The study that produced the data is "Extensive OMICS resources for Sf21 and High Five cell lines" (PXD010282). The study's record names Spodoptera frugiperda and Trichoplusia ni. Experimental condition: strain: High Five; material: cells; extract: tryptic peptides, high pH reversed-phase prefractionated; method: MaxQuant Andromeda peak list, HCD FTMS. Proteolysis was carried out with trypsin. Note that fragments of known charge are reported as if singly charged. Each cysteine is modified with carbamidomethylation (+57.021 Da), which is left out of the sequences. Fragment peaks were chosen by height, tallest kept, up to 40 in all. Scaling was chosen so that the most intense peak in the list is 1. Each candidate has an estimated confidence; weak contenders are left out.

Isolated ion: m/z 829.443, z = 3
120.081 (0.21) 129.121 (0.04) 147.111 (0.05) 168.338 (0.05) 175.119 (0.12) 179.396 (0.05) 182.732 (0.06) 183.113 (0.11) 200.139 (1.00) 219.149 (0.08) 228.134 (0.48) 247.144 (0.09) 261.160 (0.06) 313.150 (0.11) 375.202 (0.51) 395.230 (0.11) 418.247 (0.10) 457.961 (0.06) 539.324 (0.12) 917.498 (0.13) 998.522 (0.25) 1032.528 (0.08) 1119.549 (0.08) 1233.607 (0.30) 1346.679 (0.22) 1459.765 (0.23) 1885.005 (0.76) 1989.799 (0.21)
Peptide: NIFVQPNTILINSN[+0.9840]KGEEVDLK, highly likely
PTMs: deamidation on N14
Elemental formula: C110H180N28O37
From protein: Dipeptidyl peptidase 3 (LOC113495042, A0A7E5VMK3)
Protein positions: 704-725
Taxon: Trichoplusia ni
Order not fixed by the main ion series: N1-I2, V4-Q5, P6-I9, K15-L21
Explained peaks: 120.081 = imm(F) | 147.111 = y1 | 200.139 = a2 | 219.149 = internal FV-CO | 228.134 = b2 | 247.144 = internal FV | 261.160 = internal IF | 313.150 = internal PNT | 375.202 = b3 | 917.498 = y8 | 998.522 = b18-NH3^2 | 1032.528 = y9 | 1119.549 = y10 | 1233.607 = y11 | 1346.679 = y12 | 1459.765 = y13 | 1885.005 = y17